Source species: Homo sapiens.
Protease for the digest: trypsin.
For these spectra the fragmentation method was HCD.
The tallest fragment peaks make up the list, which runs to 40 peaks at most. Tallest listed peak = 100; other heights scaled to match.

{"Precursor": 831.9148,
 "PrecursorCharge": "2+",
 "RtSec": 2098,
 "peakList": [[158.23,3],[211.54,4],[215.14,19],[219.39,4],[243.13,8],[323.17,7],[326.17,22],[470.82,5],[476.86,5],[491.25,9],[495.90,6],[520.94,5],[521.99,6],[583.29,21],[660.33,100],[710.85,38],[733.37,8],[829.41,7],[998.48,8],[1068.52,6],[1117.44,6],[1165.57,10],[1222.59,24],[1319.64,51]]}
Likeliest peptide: EITPGPATYEISQEK
Confidence: 99%
Alternative assignments: none found
Mods: none | Monoisotopic mass: 1661.8148 Da | Mass error: +0.1 ppm | Bonds covered: 7 of 14 | Source protein: Sperm-tail PG-rich repeat-containing protein 2 (STPG2, Q8N412) | Order not shown by the fragments: E1-I2, A7-Y9, E10-I11, S12-K15
Peak identities: {"y4": 491.25, "y6 +EI": 733.37, "y9 +ATY": 1068.52, "y10 +P": 1165.57, "y10(2+)": 583.29, "y11 +G": 1222.59, "y12 +P": 1319.64, "y12(2+)": 660.33, "y13(2+) +T": 710.85, "b2 +EI": 243.13, "b3-H2O": 326.17, "a2": 215.14, "internal PGPA": 323.17}